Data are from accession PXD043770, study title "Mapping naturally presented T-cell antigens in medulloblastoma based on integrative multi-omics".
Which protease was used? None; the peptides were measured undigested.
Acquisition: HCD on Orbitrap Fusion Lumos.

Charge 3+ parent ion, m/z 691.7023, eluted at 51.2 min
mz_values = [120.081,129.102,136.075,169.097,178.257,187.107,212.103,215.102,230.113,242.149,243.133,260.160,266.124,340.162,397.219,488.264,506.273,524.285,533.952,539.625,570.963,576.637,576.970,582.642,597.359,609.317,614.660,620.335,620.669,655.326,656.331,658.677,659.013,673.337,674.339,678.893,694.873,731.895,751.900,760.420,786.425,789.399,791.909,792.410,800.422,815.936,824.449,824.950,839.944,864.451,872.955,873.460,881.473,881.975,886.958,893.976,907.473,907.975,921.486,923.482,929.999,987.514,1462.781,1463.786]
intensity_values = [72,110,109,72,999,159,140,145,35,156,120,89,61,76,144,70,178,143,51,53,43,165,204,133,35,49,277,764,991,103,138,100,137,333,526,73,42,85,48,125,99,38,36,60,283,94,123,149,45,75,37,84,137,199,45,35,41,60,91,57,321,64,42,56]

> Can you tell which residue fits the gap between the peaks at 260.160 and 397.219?
A gap of 137.059 fits histidine (H), residue mass 137.059.

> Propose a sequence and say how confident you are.
1. VDPNQYYKIRSQAIHQL (firm, 99%)

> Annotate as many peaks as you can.
620.669  y(15)+++ 13C
620.335  y(15)+++
674.339  b(11)-NH3++
929.999  y(15)++
881.975  y(14)++ 13C
187.107  a(2)+
242.149  y(2)-H2O+
824.950  y(13)++ 13C
215.102  b(2)+
397.219  y(3)+
659.013  y(16)+++ 13C
881.473  y(14)++
760.420  y(12)++
824.449  y(13)++
243.133  y(2)-NH3+
136.075  imm Y
658.677  y(16)+++
815.936  y(13)-NH3++
921.486  y(15)-NH3++
260.160  y(2)+
340.162  int(PNQ)
678.893  y(11)++
987.514  y(16)++
907.975  b(15)++ 13C
907.473  b(15)++
872.955  y(14)-NH3++
597.359  y(10)++